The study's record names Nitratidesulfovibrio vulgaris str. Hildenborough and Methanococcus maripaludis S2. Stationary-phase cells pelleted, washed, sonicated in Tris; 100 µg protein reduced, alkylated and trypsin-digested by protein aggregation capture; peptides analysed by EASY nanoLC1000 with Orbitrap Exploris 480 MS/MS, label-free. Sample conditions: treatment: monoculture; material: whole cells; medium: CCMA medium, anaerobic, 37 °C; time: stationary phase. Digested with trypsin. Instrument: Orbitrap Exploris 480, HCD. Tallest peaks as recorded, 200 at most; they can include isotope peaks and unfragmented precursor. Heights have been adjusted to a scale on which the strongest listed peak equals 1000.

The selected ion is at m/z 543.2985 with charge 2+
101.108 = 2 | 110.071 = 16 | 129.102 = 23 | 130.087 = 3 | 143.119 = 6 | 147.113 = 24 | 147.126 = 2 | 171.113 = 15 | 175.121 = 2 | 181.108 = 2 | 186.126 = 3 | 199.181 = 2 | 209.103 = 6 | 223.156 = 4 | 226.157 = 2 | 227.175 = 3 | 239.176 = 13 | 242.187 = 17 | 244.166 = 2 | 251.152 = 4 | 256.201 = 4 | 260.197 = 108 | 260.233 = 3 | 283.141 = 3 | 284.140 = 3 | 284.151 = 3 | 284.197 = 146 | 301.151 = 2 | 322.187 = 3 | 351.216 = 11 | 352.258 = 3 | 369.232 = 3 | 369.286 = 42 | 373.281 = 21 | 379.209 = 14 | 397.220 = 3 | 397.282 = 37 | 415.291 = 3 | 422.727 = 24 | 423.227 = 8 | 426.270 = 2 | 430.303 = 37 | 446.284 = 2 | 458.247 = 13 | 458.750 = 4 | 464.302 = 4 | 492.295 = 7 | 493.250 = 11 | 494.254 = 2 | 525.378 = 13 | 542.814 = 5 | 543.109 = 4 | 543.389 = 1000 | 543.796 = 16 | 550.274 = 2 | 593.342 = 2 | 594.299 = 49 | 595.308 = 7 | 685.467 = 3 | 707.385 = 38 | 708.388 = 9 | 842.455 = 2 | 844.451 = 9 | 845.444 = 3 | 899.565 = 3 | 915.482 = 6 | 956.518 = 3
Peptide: GLAHITGGGFR 99%
Mods: none; Bonds covered: 8 of 10; From protein: Phosphoribosylformylglycinamidine cyclo-ligase (purM, Q6LXU3); Position in protein: 236-246; Precursor neutral mass: 1084.582 Da
What each peak is: y6 (594.299), b8 (707.385), y8^2 (422.727), immonium H (110.071), b2 (171.113), b4 (379.209), y9^2 (458.247), a4 (351.216), y5 (493.250), b8 13C (708.388), y8 (844.451), y8^2 13C (423.227), b5 (492.295), y6 13C (595.308), a2 (143.119), y9 (915.482), a5 (464.302), y9^2 13C (458.750), y2 (322.187), y5 13C (494.254), b6 (593.342), y1 (175.121)